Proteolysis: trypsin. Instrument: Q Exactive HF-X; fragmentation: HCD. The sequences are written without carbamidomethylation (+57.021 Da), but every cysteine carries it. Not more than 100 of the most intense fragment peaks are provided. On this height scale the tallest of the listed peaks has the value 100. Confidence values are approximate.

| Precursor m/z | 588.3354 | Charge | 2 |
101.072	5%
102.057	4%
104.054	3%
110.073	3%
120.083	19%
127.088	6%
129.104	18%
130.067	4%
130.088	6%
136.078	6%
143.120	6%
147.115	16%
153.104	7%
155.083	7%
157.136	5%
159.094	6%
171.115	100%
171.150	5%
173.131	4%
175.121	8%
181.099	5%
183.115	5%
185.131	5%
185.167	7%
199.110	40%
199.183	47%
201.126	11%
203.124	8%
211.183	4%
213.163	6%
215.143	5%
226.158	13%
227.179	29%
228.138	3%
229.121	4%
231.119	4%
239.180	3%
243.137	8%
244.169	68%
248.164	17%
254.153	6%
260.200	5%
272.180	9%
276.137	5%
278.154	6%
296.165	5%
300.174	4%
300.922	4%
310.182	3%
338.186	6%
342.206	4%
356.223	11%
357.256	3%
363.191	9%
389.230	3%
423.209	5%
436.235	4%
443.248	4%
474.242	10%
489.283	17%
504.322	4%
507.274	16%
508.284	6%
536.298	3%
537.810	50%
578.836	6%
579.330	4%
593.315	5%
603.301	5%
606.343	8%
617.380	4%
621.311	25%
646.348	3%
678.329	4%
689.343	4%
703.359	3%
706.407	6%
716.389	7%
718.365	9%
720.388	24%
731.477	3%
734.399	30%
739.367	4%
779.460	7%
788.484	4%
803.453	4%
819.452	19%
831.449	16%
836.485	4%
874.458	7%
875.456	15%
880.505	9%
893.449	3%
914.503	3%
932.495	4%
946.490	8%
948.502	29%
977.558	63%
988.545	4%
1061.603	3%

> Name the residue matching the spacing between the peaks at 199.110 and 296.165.
The gap equals 97.055 and corresponds to proline (P), which has a residue mass of 97.053.

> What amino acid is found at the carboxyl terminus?
Lysine, written K.

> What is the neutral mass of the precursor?
(m/z − 1.00728) × 2 = 1174.656 Da.

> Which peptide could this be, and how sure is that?
TPPTFQFIPK
P(correct): 99%

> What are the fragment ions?
m/z 147.115: y1
m/z 244.169: y2
m/z 357.256: y3
m/z 504.322: y4
m/z 779.460: y6
m/z 880.505: y7
m/z 977.558: y8
m/z 489.283: y8++
m/z 537.810: y9++
m/z 199.110: b2
m/z 296.165: b3
m/z 932.495: b8
m/z 129.104: y1-H2O
m/z 130.088: y1-NH3
m/z 226.158: y2-H2O
m/z 181.099: b2-H2O
m/z 278.154: b3-H2O
m/z 171.115: a2
m/z 579.330: precursor-H2O++
m/z 423.209: int. FQF
m/z 474.242: int. PTFQ
m/z 621.311: int. PTFQF
m/z 718.365: int. PPTFQF
m/z 734.399: int. PTFQFI
m/z 101.072: Imm-Q
m/z 120.083: Imm-F

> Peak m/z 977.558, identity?
The annotation at m/z 977.558 is y8, which stands for the last 8 residues (PTFQFIPK), charge 1+.

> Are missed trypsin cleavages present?
Zero.